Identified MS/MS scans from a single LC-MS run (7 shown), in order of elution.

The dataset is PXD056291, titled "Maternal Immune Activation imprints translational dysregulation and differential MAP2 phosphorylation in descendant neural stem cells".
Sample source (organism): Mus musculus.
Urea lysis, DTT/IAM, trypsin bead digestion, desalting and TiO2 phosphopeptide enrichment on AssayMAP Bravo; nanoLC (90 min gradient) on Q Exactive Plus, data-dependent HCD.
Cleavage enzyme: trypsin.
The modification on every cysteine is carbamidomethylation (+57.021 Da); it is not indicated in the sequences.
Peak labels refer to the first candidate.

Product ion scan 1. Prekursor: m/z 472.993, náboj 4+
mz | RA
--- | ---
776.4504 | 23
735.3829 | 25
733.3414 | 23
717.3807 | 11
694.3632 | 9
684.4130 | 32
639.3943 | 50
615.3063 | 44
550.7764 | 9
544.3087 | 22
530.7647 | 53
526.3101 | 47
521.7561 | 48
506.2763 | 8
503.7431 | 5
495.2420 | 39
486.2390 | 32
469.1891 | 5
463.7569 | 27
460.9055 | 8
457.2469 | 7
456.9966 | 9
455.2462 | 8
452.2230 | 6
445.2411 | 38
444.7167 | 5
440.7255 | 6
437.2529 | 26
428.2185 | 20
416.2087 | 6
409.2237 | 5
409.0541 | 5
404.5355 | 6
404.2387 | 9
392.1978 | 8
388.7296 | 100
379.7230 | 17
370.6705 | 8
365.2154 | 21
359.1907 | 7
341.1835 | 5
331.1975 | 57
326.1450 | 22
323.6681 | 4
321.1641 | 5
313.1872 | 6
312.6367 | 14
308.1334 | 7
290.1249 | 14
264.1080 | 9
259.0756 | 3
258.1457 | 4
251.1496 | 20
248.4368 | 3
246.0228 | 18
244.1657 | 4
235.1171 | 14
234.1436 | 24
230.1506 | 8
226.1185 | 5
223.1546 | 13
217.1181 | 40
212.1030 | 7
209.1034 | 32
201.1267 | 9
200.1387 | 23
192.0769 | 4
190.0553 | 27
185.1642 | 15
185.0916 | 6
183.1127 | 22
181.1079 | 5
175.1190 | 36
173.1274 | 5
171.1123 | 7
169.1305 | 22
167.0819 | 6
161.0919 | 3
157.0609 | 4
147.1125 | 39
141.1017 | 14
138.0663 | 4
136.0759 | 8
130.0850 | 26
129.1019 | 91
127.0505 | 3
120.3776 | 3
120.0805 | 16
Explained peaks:
mz,ion
147.1125,y1 +K
234.1436,y2 +S
331.1975,y3 +P
445.2411,y4 +N
544.3087,y5 +V
326.1450,b3 +STH
212.1030,b4(2+) +P
416.2087,b8(2+)
444.7167,b9(2+) +G
495.2420,b10(2+) +T
530.7647,b11(2+) +A
129.1019,y1-H2O
130.0850,y1-NH3
217.1181,y2-NH3
313.1872,y3-H2O
428.2185,y4-NH3
308.1334,b3-H2O
486.2390,b10-H2O(2+)
521.7561,b11-H2O(2+)
161.0919,a2
Likeliest peptide: STHPVTAHGTAPSTVNPSK
Conf.: 99%
Alternative assignments: -
Theoretical neutral mass: 1887.9439 Da

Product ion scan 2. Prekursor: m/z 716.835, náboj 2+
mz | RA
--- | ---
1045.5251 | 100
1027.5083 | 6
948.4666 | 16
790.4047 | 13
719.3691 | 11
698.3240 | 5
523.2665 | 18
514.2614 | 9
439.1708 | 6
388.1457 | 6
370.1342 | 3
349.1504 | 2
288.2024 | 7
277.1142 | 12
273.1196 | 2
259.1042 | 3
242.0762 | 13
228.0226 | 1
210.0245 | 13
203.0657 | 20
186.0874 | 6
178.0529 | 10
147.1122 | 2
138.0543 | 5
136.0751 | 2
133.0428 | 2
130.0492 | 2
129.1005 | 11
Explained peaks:
mz,ion
288.2024,y2 +LR
719.3691,y6
790.4047,y7 +A
948.4666,y9 +GT
1045.5251,y10 +P
523.2665,y10(2+)
203.0657,b2 +DS
388.1457,b4 +GQ
1027.5083,y10-H2O
514.2614,y10-H2O(2+)
242.0762,b3-H2O
370.1342,b4-H2O
186.0874,int. GQ
273.1196,int. SGQ
Likeliest peptide: DSGQPGTASSQELR
Conf.: 90%
Alternative assignments: -
Theoretical neutral mass: 1431.6590 Da

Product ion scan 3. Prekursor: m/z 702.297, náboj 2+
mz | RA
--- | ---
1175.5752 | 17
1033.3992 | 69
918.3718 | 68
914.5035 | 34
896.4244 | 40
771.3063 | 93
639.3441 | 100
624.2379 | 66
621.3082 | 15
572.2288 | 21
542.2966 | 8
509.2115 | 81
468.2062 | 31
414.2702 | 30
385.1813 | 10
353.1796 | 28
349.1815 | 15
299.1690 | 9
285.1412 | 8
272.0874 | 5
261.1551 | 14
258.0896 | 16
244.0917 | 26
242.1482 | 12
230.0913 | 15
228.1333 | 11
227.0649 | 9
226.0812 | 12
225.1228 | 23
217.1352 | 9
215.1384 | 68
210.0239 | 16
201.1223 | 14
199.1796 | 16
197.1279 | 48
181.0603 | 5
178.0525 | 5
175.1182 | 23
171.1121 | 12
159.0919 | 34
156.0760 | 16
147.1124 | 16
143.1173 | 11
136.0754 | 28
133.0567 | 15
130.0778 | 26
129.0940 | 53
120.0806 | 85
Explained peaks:
mz,ion
175.1182,y1 +R
349.1815,y3 +SS
509.2115,y4 +C
624.2379,y5 +D
771.3063,y6 +F
918.3718,y7 +F
1033.3992,y8 +D
572.2288,y9-H2O(2+)
225.1228,b2-H2O
353.1796,b3-H2O
468.2062,b4-H2O
215.1384,a2
242.1482,int. IQ
244.0917,int. QD
120.0806,imm F
Likeliest peptide: EIQDFFDCSSR
Conf.: 99%
Alternative assignments: -
Theoretical neutral mass: 1402.5823 Da

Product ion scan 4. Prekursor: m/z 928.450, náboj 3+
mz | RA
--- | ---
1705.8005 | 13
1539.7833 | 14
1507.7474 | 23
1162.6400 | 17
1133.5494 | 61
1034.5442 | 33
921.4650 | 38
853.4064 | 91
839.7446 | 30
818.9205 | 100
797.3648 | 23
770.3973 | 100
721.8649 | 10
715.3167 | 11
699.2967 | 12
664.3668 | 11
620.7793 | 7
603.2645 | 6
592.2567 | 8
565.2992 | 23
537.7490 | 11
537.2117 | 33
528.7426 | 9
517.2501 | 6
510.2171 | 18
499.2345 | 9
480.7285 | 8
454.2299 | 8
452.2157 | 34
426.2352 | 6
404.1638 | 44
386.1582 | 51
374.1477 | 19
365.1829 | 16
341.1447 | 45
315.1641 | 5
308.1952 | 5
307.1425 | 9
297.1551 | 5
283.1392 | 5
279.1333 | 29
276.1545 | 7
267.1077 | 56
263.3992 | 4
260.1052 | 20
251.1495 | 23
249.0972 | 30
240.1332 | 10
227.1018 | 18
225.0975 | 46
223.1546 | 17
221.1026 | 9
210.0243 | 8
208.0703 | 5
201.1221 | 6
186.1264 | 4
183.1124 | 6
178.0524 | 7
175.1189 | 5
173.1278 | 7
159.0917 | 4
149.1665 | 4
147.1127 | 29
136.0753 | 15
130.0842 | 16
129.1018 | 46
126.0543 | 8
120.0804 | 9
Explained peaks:
mz,ion
147.1127,y1 +K
365.1829,y3 +SM
452.2157,y4 +S
565.2992,y5 +L
664.3668,y6 +V
921.4650,y8 +EQ
1034.5442,y9 +L
1162.6400,y10 +K
1507.7474,y13 +SEE
839.7446,y22(3+)
267.1077,b2 +EH
404.1638,b3 +H
517.2501,b4 +L
480.7285,b8(2+)
537.7490,b9(2+) +N
603.2645,b10(2+) +M
129.1018,y1-H2O
130.0842,y1-NH3
249.0972,b2-H2O
386.1582,b3-H2O
499.2345,b4-H2O
715.3167,b6-H2O
528.7426,b9-H2O(2+)
374.1477,int. QNM
Likeliest peptide: EHHLSEVQNMASEEKLEQVLSSMK
Conf.: 99%
Alternative assignments: -
Theoretical neutral mass: 2782.3266 Da

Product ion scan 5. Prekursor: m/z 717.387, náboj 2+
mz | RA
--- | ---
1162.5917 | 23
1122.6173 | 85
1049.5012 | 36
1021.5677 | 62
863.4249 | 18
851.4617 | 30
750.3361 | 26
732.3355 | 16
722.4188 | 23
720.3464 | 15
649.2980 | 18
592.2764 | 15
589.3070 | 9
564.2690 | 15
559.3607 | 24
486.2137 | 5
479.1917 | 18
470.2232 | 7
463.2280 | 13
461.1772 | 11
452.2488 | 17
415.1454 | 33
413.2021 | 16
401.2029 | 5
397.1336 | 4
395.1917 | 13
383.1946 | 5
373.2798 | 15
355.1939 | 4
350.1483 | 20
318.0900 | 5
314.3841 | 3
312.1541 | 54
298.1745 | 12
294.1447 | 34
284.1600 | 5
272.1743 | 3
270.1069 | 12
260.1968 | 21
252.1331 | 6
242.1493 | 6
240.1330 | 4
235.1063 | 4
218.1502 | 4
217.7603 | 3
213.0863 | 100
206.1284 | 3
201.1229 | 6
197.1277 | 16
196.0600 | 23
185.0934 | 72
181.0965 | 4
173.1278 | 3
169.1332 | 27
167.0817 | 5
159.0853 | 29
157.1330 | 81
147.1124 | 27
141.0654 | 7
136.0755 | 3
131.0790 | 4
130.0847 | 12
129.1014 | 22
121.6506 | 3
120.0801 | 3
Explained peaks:
mz,ion
147.1124,y1 +K
260.1968,y2 +I
373.2798,y3 +I
559.3607,y4 +W
722.4188,y5 +Y
851.4617,y6 +E
1021.5677,y8 +GI
1122.6173,y9 +T
213.0863,b2 +DP
312.1541,b3 +V
413.2021,b4 +T
470.2232,b5 +G
129.1014,y1-H2O
130.0847,y1-NH3
294.1447,b3-H2O
395.1917,b4-H2O
185.0934,a2
284.1600,a3
169.1332,int. PV-CO
173.1278,int. VT-CO
197.1277,int. PV
201.1229,int. VT
298.1745,int. PVT
350.1483,int. YW
355.1939,int. PVTG
401.2029,int. TGIE
461.1772,int. EYW-H2O
479.1917,int. EYW
592.2764,int. IEYW
136.0755,imm Y
Likeliest peptide: DPVTGIEYWIIK
Conf.: 99%
Alternative assignments: -
Theoretical neutral mass: 1432.7602 Da
Probable co-eluting peptide: AIGTEPDSDVLSEIMHSFAK (3+, m/z 716.35): y2 218.1502, b3 242.1493, y4 452.2488, y5 589.3070, y6 720.3464, y9 1049.5012, y10 1162.5917

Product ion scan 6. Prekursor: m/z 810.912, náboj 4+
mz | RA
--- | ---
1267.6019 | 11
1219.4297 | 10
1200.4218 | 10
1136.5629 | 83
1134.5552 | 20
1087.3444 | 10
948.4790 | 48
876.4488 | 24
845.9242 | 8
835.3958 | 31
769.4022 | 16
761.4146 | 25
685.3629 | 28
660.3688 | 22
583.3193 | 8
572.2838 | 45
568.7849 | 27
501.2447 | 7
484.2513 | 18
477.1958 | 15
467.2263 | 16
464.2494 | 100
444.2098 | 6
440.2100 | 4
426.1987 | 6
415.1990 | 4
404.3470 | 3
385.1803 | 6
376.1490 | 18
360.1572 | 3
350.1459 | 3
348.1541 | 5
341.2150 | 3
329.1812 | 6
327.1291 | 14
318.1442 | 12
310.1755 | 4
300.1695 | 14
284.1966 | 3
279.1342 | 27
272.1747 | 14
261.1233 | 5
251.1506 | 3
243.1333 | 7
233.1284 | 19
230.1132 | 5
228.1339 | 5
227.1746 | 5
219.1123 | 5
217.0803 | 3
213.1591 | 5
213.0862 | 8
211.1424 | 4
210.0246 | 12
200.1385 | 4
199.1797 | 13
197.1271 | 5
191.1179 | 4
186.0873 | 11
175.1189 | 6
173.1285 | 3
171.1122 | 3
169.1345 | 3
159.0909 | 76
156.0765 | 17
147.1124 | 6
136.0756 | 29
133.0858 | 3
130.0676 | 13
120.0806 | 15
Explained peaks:
mz,ion
147.1124,y1 +K
310.1755,y2 +Y
464.2494,y4 +PG
660.3688,y6 +PV
761.4146,y7 +T
876.4488,y8 +D
1136.5629,y10 +PY
568.7849,y10(2+)
1267.6019,y11 +M
467.2263,b4
835.3958,b8
948.4790,b9 +L
1134.5552,b10 +W
845.9242,b15(2+)
169.1345,int. PV-CO
197.1271,int. PV
200.1385,int. QV-CO
213.0862,int. PD
213.1591,int. VL
217.0803,int. DT
228.1339,int. QV
230.1132,int. TQ
233.1284,int. PY-CO
261.1233,int. PY
272.1747,int. LW-CO
284.1966,int. VLA
300.1695,int. LW
318.1442,int. PGY
329.1812,int. TQV
376.1490,int. PYD
415.1990,int. WLD
444.2098,int. DTQV
477.1958,int. PYDT
136.0756,imm Y
159.0909,imm W
Likeliest peptide: VEHTPDGVLWLDTQVVLAMPYDTPVPGYK
Conf.: 90%
Alternative assignments: -
Theoretical neutral mass: 3239.6213 Da

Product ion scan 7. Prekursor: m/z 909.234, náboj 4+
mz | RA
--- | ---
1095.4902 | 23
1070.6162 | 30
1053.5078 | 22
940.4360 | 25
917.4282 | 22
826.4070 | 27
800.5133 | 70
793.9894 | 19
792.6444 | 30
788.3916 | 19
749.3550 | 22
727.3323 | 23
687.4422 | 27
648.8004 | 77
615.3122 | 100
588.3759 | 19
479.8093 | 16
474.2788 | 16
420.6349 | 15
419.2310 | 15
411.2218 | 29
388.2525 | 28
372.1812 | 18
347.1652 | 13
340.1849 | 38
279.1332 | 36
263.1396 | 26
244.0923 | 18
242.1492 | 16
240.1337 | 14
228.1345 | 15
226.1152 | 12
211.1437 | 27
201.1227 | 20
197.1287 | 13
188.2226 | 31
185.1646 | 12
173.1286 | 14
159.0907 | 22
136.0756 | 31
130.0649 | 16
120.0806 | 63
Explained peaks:
mz,ion
388.2525,y4
588.3759,y6 +SL
687.4422,y7 +V
800.5133,y8 +L
1070.6162,y19(2+)
727.3323,b6
826.4070,b7 +V
940.4360,b8 +N
1053.5078,b9 +I
648.8004,b11(2+) +QD
242.1492,int. LAG
Likeliest peptide: VMDMHLVNIQDVVLQENLEKEDQILVSLAGLK
Conf.: 90%
Alternative assignments: -
Theoretical neutral mass: 3632.9158 Da